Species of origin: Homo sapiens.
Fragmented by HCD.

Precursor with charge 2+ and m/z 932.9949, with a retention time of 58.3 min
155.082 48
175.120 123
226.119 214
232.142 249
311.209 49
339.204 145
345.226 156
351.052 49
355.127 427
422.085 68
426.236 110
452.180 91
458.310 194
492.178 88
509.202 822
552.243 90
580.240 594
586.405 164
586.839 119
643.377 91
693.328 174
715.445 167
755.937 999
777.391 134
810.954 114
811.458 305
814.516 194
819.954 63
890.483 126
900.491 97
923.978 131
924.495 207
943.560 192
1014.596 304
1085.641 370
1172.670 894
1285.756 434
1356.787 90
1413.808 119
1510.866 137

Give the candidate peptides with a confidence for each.
(pyro)-QDQPGALSAAEVEKRLAV - 98%

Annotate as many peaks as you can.
155.082: internal-PG; 226.119: internal-QP; 339.204: internal-PGAL; 355.127: b3+; 426.236: internal-PGALS; 452.180: b4+; 458.310: y4+; 492.178: b5-NH3+; 509.202: b5+; 552.243: a6+; 580.240: b6+; 586.405: y5+; 586.839: y11++; 643.377: y12++; 693.328: b7+; 715.445: y6+; 755.937: y15++; 810.954: y16-H2O++; 811.458: y16-NH3++; 814.516: y7+; 923.978: precursor-H2O++; 924.495: precursor-NH3++; 943.560: y8+; 1014.596: y9+; 1085.641: y10+; 1172.670: y11+; 1285.756: y12+; 1356.787: y13+; 1413.808: y14+; 1510.866: y15+

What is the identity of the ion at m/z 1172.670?
m/z 1172.670 is identified as y11+, representing the last 11 residues (SAAEVEKRLAV), charge 1+.

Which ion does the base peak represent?
The ion y15++ gives the peak at m/z 755.937; it corresponds to the last 15 residues (PGALSAAEVEKRLAV), charge 2+.